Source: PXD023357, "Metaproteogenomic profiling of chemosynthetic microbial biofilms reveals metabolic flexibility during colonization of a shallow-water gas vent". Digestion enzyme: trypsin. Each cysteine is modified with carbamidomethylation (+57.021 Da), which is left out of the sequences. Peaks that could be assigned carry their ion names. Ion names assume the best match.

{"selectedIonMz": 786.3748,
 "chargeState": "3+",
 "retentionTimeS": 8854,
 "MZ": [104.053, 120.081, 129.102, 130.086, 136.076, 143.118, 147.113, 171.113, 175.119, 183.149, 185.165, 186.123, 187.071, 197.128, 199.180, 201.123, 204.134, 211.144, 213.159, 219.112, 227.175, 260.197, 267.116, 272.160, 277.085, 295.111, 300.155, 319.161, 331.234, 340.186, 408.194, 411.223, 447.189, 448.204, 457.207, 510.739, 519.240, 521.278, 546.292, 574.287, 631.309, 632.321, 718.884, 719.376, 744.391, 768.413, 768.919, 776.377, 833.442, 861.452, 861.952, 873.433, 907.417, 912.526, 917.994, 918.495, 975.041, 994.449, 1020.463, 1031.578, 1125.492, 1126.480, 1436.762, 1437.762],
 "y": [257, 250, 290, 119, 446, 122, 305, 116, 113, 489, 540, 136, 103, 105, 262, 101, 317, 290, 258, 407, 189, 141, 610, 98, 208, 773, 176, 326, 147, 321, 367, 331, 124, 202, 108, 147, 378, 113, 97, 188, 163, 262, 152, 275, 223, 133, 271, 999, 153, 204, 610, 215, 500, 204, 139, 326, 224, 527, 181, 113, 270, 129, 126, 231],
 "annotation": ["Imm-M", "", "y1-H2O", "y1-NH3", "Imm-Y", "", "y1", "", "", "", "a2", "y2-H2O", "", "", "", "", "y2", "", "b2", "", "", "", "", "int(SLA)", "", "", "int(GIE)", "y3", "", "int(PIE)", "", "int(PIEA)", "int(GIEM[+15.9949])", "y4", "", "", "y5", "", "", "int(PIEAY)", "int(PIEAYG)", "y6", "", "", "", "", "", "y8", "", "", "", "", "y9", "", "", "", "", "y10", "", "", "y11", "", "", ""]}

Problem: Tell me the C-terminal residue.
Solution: K, lysine.

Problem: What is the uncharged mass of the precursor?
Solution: 2356.103 Da, where the mass equals 3 times (m/z − 1.00728).

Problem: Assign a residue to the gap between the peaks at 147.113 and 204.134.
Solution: The residue mass of glycine (G) is 57.021, which matches the gap of 57.021.

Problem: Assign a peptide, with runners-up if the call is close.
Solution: VLPIEAYGIEM[+15.9949]MSMGSLAEDGK
Confidence: 95%
Probably mixed in: YMILLGEVGGTEEYKVIEAIK, charge 3, m/z 785.76; its peaks: 260.20: y2, 295.11: b2, 331.23: y3, 408.19: b3, 521.28: b4, 1436.76: y13